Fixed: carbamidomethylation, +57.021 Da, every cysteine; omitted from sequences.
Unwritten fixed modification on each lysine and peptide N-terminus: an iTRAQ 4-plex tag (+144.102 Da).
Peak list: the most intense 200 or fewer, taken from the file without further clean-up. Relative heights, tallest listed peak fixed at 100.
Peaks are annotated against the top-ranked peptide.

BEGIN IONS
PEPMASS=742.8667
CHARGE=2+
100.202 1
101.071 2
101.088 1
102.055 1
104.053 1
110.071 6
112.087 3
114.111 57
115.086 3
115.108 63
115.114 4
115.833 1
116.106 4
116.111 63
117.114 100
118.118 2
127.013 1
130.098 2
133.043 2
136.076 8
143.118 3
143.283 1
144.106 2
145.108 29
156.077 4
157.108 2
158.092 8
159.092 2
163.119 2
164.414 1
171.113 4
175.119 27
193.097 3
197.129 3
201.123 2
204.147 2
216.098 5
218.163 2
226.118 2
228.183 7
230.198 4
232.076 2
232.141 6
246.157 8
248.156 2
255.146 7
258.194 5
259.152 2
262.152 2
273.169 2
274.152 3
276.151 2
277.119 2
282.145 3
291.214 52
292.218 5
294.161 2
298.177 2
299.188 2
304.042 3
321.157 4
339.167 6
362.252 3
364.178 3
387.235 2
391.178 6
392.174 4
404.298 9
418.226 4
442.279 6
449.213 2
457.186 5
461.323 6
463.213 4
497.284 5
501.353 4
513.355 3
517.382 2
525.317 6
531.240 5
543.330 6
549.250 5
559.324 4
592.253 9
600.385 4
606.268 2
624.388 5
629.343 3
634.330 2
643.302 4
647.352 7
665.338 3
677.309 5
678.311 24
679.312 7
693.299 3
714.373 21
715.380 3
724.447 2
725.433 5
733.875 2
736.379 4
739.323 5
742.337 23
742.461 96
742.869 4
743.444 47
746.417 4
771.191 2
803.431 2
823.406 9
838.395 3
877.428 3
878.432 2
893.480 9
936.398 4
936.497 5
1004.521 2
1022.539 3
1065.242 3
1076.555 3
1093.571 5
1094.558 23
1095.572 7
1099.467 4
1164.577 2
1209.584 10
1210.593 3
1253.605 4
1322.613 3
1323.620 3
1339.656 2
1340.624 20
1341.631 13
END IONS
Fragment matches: 175.119 = y1 +R, 647.352 = y6, 746.417 = y7 +V, 893.480 = y8 +F, 1022.539 = y9 +E, 1093.571 = y10 +A, 1253.605 = y11 +C, 232.141 = b1 +S, 392.174 = b2 +C, 463.213 = b3 +A, 592.253 = b4 +E, 739.323 = b5 +F, 838.395 = b6 +V, 157.108 = y1-H2O, 158.092 = y1-NH3, 629.343 = y6-H2O, 1004.521 = y9-H2O, 1076.555 = y10-NH3, 204.147 = a1, 364.178 = a2, 733.875 = precursor-H2O(2+), 742.869 = precursor(2+), 101.071 = Q immonium, 102.055 = E immonium, 112.087 = R-NH3 immonium, 133.043 = C(cam) immonium, 114.111 = reporter ion, 115.108 = reporter ion, 115.114 = reporter ion, 116.106 = reporter ion, 116.111 = reporter ion, 117.114 = reporter ion, 118.118 = reporter ion M+1
Best match: SCAEFVSGSQLR - very high
PTMs: only the fixed ones
Mass error: -1.5 ppm
Explained intensity: 38%
Cleavages seen: 7 of 11
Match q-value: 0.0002
Neutral mass: 1483.719 Da

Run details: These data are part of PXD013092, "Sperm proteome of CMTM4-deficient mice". Organism: Mus musculus. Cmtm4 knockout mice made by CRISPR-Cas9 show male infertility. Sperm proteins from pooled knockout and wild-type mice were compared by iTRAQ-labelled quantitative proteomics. The sample: material: sperm; itraq mix: Cmtm4 knockout and wild type. Protease for the digest: trypsin. MS/MS acquired on Q Exactive.